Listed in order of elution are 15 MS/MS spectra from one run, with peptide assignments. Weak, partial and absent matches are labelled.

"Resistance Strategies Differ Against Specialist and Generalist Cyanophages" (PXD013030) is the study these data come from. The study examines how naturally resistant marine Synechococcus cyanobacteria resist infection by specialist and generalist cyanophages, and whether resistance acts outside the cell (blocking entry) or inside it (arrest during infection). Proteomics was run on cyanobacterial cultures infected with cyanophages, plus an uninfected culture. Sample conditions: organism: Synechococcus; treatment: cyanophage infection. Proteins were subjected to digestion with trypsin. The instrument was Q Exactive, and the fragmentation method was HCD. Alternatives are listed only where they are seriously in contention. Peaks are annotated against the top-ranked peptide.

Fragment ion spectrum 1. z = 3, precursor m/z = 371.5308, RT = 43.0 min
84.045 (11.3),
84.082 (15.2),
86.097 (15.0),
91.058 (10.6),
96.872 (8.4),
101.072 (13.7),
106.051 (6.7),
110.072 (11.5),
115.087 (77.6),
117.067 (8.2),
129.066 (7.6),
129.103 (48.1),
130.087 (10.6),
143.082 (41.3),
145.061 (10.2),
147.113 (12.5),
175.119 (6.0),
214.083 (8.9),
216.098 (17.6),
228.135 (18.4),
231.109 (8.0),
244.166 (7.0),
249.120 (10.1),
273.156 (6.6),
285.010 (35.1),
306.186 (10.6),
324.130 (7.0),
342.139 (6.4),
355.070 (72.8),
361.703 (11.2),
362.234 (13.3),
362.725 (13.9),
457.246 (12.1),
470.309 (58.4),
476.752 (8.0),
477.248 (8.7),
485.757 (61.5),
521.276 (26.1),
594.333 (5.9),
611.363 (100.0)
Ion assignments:
mz,ion
147.113,y1
244.166,y2
611.363,y5
306.186,y5^2
457.246,y8^2
485.757,y9^2
521.276,y10^2
143.082,b2
129.103,y1-H2O
130.087,y1-NH3
594.333,y5-NH3
361.703,y6-NH3^2
476.752,y9-H2O^2
477.248,y9-NH3^2
115.087,a2
117.067,internal GS-CO
129.066,internal AG
145.061,internal GS
216.098,internal SQ
84.045,imm Q-NH3
84.082,imm K-NH3
101.072,imm Q
Top hit: AAGSSQPNRPK, 0.99

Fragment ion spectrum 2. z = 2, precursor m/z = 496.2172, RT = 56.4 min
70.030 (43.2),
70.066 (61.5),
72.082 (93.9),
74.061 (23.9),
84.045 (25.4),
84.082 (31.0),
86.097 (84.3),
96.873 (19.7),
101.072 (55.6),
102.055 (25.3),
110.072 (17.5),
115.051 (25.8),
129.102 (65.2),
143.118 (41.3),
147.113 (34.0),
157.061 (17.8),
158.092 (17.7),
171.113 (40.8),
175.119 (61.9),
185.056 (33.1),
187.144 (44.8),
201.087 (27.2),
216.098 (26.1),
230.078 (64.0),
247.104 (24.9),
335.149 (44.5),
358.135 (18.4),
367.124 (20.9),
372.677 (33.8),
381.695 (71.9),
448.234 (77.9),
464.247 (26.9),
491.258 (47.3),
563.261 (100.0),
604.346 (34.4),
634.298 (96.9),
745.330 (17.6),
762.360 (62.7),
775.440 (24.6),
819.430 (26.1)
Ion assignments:
mz,ion
175.119,y1
335.149,y2
448.234,y3
563.261,y4
634.298,y5
762.360,y6
230.078,b2
358.135,b3
158.092,y1-NH3
745.330,y6-NH3
372.677,y6-H2O^2
84.045,imm Q-NH3
86.097,imm L/I
101.072,imm Q
Top hit: NN(+0.98)QADLC(+57.02)R, 0.50; or N(+0.98)NQADLC(+57.02)R, 0.50

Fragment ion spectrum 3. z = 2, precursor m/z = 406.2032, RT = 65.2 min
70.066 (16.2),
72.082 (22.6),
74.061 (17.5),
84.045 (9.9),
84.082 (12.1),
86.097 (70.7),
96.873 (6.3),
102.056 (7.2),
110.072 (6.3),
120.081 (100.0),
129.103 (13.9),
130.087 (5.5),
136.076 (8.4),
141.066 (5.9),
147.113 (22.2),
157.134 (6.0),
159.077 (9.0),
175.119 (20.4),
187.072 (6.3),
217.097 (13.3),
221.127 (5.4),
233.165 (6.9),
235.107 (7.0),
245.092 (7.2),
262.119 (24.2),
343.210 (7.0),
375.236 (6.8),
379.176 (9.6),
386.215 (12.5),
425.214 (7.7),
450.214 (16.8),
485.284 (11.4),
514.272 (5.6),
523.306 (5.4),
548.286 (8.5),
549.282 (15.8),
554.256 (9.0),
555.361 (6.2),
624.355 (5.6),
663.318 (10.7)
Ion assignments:
mz,ion
175.119,y1
379.176,y3
450.214,y4
549.282,y5
262.119,b2
386.215,y4-CH4SO
217.097,y4-NH3^2
485.284,y5-CH4SO
245.092,b2-NH3
72.082,imm V
120.081,imm F
Top hit: FNVAM(+15.99)GR isolated at M+1, 0.99

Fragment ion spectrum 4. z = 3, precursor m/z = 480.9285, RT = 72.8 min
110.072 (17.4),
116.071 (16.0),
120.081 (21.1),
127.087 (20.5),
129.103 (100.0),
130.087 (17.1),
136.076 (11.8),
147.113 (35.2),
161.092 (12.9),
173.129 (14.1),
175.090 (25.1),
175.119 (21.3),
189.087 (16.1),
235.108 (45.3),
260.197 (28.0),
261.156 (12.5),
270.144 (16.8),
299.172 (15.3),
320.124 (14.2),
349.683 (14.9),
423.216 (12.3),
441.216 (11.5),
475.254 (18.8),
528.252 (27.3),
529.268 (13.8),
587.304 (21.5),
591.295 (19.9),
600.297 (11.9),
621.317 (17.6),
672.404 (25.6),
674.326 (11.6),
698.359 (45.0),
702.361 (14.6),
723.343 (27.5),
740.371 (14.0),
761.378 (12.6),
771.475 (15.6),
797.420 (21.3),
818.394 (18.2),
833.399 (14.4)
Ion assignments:
mz,ion
175.119,y1
698.359,y8
349.683,y8^2
299.172,b3
Top hit: IGQRRMGPPGGSAR isolated at M+1, 0.30; or QNNYRLIYDLK isolated at M+1, 0.20

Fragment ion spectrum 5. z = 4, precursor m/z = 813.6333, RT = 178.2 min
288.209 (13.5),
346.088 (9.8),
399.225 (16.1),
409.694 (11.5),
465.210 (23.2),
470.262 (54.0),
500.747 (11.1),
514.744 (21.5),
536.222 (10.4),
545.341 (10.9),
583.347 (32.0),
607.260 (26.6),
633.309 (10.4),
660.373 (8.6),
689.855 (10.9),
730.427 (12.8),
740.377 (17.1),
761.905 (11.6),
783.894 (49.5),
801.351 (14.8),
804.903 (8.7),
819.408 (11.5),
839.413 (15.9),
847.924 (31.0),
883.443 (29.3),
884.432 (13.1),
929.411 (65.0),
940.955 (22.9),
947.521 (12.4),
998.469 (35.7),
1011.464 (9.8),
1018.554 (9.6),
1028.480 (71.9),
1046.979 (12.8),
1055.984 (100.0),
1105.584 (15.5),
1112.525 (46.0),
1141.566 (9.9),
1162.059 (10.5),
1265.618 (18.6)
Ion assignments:
mz,ion
545.341,y4
660.373,y5
947.521,y8
1018.554,y9
1105.584,y10
1265.618,y11
633.309,y11^2
689.855,y12^2
740.377,y13^2
783.894,y14^2
847.924,y15^2
883.443,y16^2
940.955,y17^2
998.469,y18^2
1055.984,y19^2
1112.525,y20^2
1162.059,y21^2
801.351,b7
929.411,b8
465.210,b8^2
1028.480,b9
514.744,b9^2
1141.566,b10
839.413,y15-NH3^2
1046.979,y19-H2O^2
346.088,internal DDD
Top hit: SNN(+0.98)HIYAQVIDDDAQSTLC(+57.02)SASTVDKELR, 0.45; or SN(+0.98)NHIYAQVIDDDAQSTLC(+57.02)SASTVDKELR, 0.45

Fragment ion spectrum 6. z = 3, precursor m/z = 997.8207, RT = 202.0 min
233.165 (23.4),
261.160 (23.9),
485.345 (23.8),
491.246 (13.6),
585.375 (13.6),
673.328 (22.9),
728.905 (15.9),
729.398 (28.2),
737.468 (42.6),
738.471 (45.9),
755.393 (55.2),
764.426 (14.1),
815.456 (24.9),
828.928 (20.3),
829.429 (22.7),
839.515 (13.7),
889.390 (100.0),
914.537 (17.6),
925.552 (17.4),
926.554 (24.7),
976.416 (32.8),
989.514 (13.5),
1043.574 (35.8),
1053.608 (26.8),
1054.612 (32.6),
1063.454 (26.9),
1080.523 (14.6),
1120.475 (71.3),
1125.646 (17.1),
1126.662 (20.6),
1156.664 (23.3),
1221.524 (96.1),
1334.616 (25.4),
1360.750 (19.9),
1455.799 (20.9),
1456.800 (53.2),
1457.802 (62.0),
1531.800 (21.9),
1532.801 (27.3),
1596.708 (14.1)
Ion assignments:
mz,ion
491.246,y4
889.390,y8
976.416,y9
1063.454,y10
1120.475,y11
1221.524,y12
1334.616,y13
1596.708,y15
755.393,b13^2
828.928,b14^2
829.429,b14^2 M+1
Top hit: LGPWM(+15.99)KPIIDNIDFITGSSPGEDSEQK isolated at M+1, 0.55; or LGPW(+15.99)MKPIIDNIDFITGSSPGEDSEQK isolated at M+1, 0.30

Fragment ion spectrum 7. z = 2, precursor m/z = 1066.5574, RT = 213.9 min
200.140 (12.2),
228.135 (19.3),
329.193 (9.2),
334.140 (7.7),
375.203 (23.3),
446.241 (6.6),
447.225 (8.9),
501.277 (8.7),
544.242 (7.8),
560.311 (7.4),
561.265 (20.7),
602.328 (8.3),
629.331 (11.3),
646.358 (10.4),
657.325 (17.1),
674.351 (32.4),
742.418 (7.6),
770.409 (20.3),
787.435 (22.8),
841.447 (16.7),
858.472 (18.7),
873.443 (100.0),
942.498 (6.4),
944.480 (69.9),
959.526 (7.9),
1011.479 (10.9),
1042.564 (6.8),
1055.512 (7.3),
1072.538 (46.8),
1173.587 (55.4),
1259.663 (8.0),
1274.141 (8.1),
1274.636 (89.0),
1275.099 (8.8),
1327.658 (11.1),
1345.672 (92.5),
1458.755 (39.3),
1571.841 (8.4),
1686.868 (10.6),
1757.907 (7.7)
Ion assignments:
mz,ion
329.193,y3
501.277,y5
602.328,y6
873.443,y9
944.480,y10
1072.538,y11
1173.587,y12
1274.636,y13
1345.672,y14
1458.755,y15
1571.841,y16
1686.868,y17
1757.907,y18
228.135,b2
375.203,b3
446.241,b4
561.265,b5
674.351,b6
787.435,b7
858.472,b8
959.526,b9
1259.663,b12
1055.512,y11-NH3
1327.658,y14-H2O
544.242,b5-NH3
657.325,b6-NH3
770.409,b7-NH3
841.447,b8-NH3
942.498,b9-NH3
1042.564,b10-H2O
200.140,a2
646.358,a6
334.140,internal FAD
447.225,internal LFAD
Top hit: NLFADLLATTQAP(+15.99)SATATGPR, 0.70

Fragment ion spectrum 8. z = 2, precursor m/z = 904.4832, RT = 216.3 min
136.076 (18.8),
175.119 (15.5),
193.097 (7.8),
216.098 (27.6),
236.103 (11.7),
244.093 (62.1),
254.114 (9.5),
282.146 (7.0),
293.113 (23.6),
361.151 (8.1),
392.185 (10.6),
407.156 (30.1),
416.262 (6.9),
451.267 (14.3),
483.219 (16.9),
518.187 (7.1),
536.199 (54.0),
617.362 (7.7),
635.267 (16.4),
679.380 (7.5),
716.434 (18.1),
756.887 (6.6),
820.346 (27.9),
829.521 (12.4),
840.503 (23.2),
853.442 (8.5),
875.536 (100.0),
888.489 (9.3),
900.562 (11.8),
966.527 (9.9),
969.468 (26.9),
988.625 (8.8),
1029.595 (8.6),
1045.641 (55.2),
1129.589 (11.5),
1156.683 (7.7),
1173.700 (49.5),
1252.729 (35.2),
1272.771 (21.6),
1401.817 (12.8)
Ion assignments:
mz,ion
175.119,y1
451.267,y3
875.536,y7
988.625,y8
1045.641,y9
1173.700,y10
1272.771,y11
1401.817,y12
244.093,b2
407.156,b3
536.199,b4
635.267,b5
820.346,b7
1156.683,y10-NH3
518.187,b4-H2O
216.098,a2
293.113,internal YE
392.185,internal YEV
136.076,imm Y
Top hit: (+57.02)-DAYEVQGIPTLILYR, 0.65; or D(+57.02)AYEVQGIPTLILYR, 0.05

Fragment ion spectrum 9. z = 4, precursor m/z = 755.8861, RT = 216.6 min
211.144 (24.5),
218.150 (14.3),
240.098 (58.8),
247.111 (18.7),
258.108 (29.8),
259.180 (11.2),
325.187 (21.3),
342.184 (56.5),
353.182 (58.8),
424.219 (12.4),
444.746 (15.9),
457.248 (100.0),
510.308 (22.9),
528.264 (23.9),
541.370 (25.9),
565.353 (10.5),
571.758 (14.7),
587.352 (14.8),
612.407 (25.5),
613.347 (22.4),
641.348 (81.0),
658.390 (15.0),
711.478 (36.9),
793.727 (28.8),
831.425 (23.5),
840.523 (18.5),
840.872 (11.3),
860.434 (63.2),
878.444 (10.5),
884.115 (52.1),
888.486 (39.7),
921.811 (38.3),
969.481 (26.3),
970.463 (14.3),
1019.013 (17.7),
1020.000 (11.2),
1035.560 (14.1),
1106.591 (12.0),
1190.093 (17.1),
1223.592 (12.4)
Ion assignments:
mz,ion
218.150,y2
541.370,y5
612.407,y6
711.478,y7
840.523,y8
969.481,y18^2
1019.013,y19^2
1190.093,y23^2
258.108,b2
240.098,b2-H2O
353.182,b3-H2O
424.219,b4-H2O
Top hit: EQLASLGGEVVGEDYLPLGNTEVAPIIAK + a calcium ion in place of two protons (+37.947 Da) (site open), 0.40

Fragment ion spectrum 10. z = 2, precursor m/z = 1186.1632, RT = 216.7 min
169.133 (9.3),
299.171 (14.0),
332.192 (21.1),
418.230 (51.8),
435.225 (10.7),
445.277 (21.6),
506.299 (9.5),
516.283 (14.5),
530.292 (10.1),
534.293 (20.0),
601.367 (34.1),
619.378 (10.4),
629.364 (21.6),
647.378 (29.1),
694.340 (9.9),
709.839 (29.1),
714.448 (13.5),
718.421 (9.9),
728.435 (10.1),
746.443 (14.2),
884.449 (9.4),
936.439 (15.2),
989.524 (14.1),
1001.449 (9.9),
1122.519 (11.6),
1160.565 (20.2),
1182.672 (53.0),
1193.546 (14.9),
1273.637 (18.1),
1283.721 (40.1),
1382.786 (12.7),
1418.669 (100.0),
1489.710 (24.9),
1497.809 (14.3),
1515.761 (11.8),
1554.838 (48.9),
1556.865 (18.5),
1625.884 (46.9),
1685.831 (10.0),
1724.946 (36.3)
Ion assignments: none
Top hit: no peptide assigned

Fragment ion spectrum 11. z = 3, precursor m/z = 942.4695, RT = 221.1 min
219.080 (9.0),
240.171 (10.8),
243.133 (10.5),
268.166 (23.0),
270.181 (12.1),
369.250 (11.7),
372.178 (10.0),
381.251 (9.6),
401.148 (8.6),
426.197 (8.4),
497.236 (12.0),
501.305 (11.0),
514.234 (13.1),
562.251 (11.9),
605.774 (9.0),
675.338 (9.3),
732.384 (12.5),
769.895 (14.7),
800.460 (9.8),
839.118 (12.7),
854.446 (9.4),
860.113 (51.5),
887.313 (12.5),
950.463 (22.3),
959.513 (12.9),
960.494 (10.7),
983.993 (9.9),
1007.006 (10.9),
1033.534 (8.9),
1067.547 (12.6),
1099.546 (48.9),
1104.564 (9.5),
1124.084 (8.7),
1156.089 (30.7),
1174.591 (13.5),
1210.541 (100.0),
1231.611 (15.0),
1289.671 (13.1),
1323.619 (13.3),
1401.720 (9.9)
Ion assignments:
mz,ion
732.384,y7
959.513,y9
950.463,y18^2
1007.006,y19^2
1099.546,y21^2
1156.089,y22^2
1289.671,y25^2
860.113,y25^3
401.148,b4
514.234,b5
1067.547,y21-CH4SO^2
1124.084,y22-CH4SO^2
219.080,a2
268.166,internal PGI
381.251,internal PGII
Top hit: DMPGIIGQLGSM(+15.99)LGEHNVNIAAMQVGR isolated at M+1, 0.85

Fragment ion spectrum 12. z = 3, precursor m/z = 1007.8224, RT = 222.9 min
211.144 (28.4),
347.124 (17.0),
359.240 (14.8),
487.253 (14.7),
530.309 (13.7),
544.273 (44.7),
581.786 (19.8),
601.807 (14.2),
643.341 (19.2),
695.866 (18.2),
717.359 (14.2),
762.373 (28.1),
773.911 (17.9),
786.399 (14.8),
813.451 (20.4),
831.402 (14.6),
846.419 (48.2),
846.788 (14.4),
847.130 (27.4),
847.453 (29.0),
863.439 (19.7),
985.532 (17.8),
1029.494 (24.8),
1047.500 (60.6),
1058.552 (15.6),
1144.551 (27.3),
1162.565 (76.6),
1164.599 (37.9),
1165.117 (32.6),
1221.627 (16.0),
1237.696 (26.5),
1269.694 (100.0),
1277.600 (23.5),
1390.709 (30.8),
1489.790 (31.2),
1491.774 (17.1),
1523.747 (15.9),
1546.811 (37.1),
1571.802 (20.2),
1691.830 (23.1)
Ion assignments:
mz,ion
530.309,y4
863.439,y7
1162.565,y9
581.786,y9^2
1277.600,y10
1047.500,y17^2
717.359,b7
831.402,b8
846.419,y7-NH3
1144.551,y9-H2O
Top hit: IQDAFAANPDLTNLM(+15.99)LDPW(+15.99)FADQINR, 0.35

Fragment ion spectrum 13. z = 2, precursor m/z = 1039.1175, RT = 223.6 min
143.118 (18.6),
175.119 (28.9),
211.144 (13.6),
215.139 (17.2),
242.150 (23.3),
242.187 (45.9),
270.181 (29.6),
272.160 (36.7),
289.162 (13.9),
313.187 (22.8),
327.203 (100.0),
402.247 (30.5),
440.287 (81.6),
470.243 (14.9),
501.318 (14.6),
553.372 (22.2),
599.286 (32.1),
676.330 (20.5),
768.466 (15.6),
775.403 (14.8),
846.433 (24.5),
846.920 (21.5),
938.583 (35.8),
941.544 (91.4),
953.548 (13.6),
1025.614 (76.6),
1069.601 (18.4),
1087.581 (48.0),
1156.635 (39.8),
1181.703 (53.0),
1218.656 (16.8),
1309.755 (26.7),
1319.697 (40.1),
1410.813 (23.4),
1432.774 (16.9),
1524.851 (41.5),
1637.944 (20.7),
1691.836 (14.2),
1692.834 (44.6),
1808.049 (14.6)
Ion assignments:
mz,ion
175.119,y1
289.162,y2
402.247,y3
501.318,y4
938.583,y8
1025.614,y9
1181.703,y11
1309.755,y12
1410.813,y13
1524.851,y14
1637.944,y15
1808.049,y17
270.181,b2
327.203,b3
440.287,b4
553.372,b5
768.466,b7
953.548,b9
242.187,a2
242.150,internal QL
Top hit: (+57.02)-VIGLLNTQGVSPVQLVLNR, 0.70

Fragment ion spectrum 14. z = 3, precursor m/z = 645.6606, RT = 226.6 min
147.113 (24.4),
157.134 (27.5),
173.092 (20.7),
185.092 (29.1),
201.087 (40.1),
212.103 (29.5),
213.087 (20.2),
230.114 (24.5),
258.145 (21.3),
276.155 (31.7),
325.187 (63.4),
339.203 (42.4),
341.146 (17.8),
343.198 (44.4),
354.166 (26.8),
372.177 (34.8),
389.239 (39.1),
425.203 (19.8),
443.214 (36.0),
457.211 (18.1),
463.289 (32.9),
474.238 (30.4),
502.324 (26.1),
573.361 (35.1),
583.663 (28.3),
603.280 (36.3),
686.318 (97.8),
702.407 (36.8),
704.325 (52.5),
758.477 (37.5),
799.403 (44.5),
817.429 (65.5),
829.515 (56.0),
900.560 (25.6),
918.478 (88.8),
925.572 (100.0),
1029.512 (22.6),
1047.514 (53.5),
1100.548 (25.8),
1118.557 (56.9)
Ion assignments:
mz,ion
147.113,y1
276.155,y2
389.239,y3
502.324,y4
573.361,y5
702.407,y6
918.478,y8
1047.514,y9
230.114,b2
343.198,b3
474.238,b4
603.280,b5
704.325,b6
258.145,y2-H2O
1029.512,y9-H2O
212.103,b2-H2O
325.187,b3-H2O
686.318,b6-H2O
799.403,b7-H2O
173.092,internal AE-CO
201.087,internal AE
Top hit: (+57.02)-ATLMETIAETDEALIEK, 0.70

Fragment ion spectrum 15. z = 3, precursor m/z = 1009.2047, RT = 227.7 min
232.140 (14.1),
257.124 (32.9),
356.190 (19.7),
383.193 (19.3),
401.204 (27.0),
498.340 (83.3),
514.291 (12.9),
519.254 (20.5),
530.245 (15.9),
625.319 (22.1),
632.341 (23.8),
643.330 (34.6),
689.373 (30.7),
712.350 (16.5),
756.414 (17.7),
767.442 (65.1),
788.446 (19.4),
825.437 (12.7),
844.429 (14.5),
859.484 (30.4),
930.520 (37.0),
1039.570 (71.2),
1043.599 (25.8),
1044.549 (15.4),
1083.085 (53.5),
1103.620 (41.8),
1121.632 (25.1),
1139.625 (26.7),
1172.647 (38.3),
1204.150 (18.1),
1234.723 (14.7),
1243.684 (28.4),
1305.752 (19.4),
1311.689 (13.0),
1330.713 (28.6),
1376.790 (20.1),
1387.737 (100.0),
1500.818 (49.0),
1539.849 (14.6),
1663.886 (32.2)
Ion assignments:
mz,ion
498.340,y4
767.442,y7
1139.625,y10
401.204,b4
514.291,b5
643.330,b6
756.414,b7
1083.085,y20-H2O^2
383.193,b4-H2O
625.319,b6-H2O
825.437,b8-H2O
Top hit: IGTELELSPEQLAYAALSM(+57.02)AIGPDPLLR, 0.30; or IGTELELSPEQLAYAALSMAIGPD(+57.02)PLLR, 0.05